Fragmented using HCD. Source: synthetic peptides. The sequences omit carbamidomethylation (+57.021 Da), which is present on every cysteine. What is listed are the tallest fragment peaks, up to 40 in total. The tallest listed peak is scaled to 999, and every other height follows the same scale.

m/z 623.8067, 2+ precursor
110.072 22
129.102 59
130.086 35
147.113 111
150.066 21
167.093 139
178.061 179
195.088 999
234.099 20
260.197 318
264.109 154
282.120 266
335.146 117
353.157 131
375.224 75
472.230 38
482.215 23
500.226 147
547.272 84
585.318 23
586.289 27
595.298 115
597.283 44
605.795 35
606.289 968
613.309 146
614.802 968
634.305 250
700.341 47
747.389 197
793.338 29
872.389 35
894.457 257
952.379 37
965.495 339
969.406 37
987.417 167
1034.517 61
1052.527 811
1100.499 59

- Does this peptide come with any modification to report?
  No modifications to list.

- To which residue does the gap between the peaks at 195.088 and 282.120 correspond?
  It works out to 87.032, which fits serine (S) (residue mass 87.032).

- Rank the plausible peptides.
  GHSAFLSGDDLK (confident)

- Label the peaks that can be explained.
  110.072 immonium H
129.102 y1-H2O
130.086 y1-NH3
147.113 y1
167.093 a2
195.088 b2
260.197 y2
264.109 b3-H2O
282.120 b3
335.146 b4-H2O
353.157 b4
375.224 y3
472.230 a5
482.215 b5-H2O
500.226 b5
547.272 y5
585.318 a6
586.289 y11-H2O++
595.298 y11++
613.309 b6
614.802 prec-H2O++
634.305 y6
700.341 b7
747.389 y7
872.389 b9
894.457 y8
965.495 y9
969.406 b10-H2O
987.417 b10
1034.517 y10-H2O
1052.527 y10
1100.499 b11

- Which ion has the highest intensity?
  The ion at m/z 195.088 is b2, corresponding to the first 2 residues (GH), charge 1+.